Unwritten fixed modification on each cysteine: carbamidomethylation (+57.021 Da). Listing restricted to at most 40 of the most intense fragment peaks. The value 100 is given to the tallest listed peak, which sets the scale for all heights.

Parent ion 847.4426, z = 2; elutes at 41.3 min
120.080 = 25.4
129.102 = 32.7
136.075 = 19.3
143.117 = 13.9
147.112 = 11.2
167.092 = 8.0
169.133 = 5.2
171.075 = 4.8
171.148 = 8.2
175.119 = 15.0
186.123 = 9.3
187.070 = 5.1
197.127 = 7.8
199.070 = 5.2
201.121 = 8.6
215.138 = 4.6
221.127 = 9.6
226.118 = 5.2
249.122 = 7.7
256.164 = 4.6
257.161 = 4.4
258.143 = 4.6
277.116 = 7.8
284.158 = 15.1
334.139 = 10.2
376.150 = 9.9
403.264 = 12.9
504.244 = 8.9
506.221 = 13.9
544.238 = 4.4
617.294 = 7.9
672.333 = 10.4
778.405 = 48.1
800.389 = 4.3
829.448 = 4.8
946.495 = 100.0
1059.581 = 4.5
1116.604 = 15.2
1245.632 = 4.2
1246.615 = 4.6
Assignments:
  147.112 y1
  403.264 y3
  778.405 y6
  946.495 y8
  1059.581 y9
  1116.604 y10
  1245.632 y11
  201.121 b2
  129.102 y1-H2O
  257.161 y2-H2O
  258.143 y2-NH3
  284.158 b3-H2O
  617.294 b6-H2O
  187.070 int EG
  221.127 int TF-CO
  249.122 int TF
  277.116 int FE
  334.139 int FEG
  376.150 int PYD
  504.244 int PYDK
  544.238 int PAPYD
  672.333 int PAPYDK
  120.080 Imm-F
  136.075 Imm-Y
Rank 1: LSTFEGIPAPYDKQK, 99%
Modifications: none; Calculated mass: 1692.8723 Da; Mass error: -1.0 ppm; Cleavages seen: 8 of 14; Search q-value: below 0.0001; Stretches of unproven order: L1-S2, T3-F4, P8-A9, P10-D12, K13-Q14

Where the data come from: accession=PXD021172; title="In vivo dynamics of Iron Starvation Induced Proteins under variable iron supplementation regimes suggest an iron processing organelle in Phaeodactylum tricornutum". Source organism: Phaeodactylum tricornutum. Conditions of this sample: material: cells. The enzyme used for digestion was trypsin. These spectra were measured on Q Exactive Plus.